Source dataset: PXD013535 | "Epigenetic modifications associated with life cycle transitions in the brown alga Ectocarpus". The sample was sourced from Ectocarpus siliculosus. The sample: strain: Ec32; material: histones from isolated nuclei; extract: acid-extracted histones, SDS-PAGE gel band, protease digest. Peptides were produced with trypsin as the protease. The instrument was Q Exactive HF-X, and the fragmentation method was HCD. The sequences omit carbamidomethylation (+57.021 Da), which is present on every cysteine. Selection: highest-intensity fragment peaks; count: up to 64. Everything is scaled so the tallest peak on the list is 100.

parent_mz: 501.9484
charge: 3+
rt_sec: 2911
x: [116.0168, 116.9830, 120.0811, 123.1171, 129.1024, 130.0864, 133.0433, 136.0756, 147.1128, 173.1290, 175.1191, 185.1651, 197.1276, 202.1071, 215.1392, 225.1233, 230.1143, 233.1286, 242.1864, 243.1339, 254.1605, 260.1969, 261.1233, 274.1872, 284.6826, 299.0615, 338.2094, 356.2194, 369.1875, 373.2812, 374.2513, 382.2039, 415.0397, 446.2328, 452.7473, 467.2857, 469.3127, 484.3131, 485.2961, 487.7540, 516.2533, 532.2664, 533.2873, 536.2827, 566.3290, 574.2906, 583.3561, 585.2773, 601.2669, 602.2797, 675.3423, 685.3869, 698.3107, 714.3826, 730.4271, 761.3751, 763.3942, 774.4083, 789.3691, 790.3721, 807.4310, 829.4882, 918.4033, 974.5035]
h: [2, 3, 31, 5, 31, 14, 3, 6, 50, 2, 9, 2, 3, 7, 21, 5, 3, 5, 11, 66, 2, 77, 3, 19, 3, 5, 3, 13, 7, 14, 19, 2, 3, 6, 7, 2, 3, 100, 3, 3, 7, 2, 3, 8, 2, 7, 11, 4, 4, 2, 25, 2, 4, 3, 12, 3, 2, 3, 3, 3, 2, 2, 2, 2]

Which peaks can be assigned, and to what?
m/z 175.12: y1+
m/z 274.19: y2+
m/z 446.23: y4+
m/z 574.29: y5+
m/z 675.34: y6+
m/z 774.41: y7+
m/z 469.31: b5+
m/z 583.36: b6+
m/z 730.43: b7+
m/z 829.49: b8+
m/z 566.33: b6-NH3+
m/z 120.08: imm(F)

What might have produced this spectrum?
{"KGVAINFVTQGDVR": "near certain, 99%"}

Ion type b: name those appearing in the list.
b5, b6, b7 and b8.